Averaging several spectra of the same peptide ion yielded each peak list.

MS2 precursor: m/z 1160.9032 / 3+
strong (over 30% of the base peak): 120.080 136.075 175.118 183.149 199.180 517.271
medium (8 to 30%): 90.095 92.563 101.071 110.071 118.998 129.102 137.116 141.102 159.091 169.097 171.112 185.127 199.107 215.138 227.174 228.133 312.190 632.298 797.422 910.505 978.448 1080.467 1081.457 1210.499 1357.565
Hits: {"LIPITSQN[Deamidated]RIPLLQN[Deamidated]GTFDFECGSTTN[Deamidated]NVER": "strong, 85%", "LIPITSQN[Deamidated]RIPLLQN[Deamidated]GTFDFECGSTTNN[Deamidated]VER": "very weak, 5%"}
Too few site-determining ions to place the modification firmly.
PTMs: deamidation on N8, deamidation on N15 and deamidation on N27 | Elemental formula: C150H238N40O53S | Calculated mass: 3479.6879 Da
Assigned peaks for the first candidate:
y1+ +R: 175.118
y4+ +NVE: 517.271
y5+ +N[Deamidated]: 632.298
y9+: 978.448
y10+ +C: 1081.457
y11+ +E: 1210.499
y12+ +F: 1357.565
b2+ +LI: 227.174
a2+: 199.180
internal PIT: 312.190
Imm-Q: 101.071
Imm-F: 120.080

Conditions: The sample was obtained from Escherichia coli. Fragmentation technique: HCD.